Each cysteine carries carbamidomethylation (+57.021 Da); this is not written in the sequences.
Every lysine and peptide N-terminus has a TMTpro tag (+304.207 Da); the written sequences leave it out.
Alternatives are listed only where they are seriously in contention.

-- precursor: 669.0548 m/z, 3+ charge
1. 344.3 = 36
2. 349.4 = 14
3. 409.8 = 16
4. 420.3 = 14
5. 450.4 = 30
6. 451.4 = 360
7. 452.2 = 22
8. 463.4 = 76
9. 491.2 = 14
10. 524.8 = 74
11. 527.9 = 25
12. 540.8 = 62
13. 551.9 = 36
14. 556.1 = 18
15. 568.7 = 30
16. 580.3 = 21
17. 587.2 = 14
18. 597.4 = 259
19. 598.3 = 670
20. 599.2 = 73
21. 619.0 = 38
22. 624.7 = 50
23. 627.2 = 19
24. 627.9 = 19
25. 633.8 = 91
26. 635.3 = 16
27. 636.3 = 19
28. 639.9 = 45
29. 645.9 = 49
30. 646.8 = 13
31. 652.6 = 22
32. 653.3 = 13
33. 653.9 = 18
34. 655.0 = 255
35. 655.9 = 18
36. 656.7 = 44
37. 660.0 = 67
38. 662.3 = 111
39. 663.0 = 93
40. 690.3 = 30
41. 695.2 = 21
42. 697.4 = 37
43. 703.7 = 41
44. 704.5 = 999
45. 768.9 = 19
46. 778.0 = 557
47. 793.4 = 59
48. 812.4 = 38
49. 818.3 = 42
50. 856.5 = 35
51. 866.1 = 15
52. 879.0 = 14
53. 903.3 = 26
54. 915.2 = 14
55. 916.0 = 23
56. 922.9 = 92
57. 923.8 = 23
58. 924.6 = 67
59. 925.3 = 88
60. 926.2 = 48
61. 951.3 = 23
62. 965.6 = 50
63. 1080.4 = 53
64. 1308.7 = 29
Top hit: LLDTAFDLDVFK (firm, 99%)
Precursor error: -0.2 ppm | Backbone bonds with an ion: 7 of 11 | Measured neutral mass: 2004.143 Da
Marked peaks: 451.4 y1 | 452.2 y1 M+1 | 463.4 y5++ | 540.8 b7++ | 580.3 y2-H2O | 597.4 b8++ | 598.3 y2 | 599.2 y2 M+1 | 655.0 b9++ | 663.0 parent-H2O+++ | 697.4 y3 | 704.5 b10++ | 778.0 b11++ | 812.4 y4 | 818.3 b5 | 925.3 y5 | 926.2 y5 M+1 | 965.6 b6 | 1080.4 b7 | 1308.7 b9

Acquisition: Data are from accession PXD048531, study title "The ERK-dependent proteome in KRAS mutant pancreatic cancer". The sample was obtained from Homo sapiens. Urea lysis, reduction/alkylation, LysC/trypsin digestion, TMTpro 16-plex labelling, high-pH RP fractionation (24 proteome fractions; Fe-NTA then TiO2 phosphoenrichment), nanoLC C18 120 min on Orbitrap Fusion Lumos, SPS-MS3 for proteome, HCD MS2 for phosphoproteome. Recorded for this sample: material: cultured cells; health: pancreatic ductal adenocarcinoma (KRAS mutant); extract: total peptides (global proteome); multiplexed conditions: SCH772984 1 uM vs vehicle (DMSO), 1 h and 24 h; fraction: 16. Proteins were subjected to digestion with trypsin. Data were collected with CID fragmentation on Orbitrap Fusion Lumos. Fragment masses are of low resolution, good to about 0.5 m/z.